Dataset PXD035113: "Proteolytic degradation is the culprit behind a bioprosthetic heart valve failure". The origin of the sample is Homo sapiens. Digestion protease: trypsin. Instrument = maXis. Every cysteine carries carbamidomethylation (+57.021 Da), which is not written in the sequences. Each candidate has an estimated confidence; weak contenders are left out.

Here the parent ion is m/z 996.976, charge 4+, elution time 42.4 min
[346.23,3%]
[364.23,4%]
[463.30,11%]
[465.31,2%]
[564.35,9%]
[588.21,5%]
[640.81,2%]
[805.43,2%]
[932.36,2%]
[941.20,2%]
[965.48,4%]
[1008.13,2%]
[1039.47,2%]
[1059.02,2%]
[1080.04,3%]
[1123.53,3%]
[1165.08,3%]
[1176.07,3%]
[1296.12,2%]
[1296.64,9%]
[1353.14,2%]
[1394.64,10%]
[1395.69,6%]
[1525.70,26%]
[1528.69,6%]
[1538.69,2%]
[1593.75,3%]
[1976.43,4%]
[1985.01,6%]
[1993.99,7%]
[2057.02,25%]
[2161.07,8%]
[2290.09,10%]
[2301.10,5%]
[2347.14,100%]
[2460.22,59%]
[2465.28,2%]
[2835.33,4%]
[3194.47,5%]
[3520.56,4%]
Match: HLIVTPSGCGEQ[Deamidated]NMIGMTPTVIAVHYLDETEQWEK
Certainty: moderate
Alternatives: HLIVTPSGCGEQN[Deamidated]MIGMTPTVIAVHYLDETEQWEK, very weak
Positional isomers that this scan does not fully resolve.
Source protein: Complement C3 (C3, P01024)
Protein positions: 1002-1036
Measured neutral mass: 3983.875 Da
Peak annotations, taking the likeliest candidate: 346.23: b3-H2O, 364.23: b3, 463.30: b4, 564.35: b5, 588.21: int(PSGCGE), 640.81: b12²⁺, 965.48: b9, 1080.04: y18²⁺, 1165.08: y20-H2O²⁺, 1296.12: y22²⁺, 1353.14: y23²⁺, 1394.64: b13, 1395.69: b26-H2O²⁺, 1525.70: b14, 2290.09: y19, 2347.14: y20, 2460.22: y21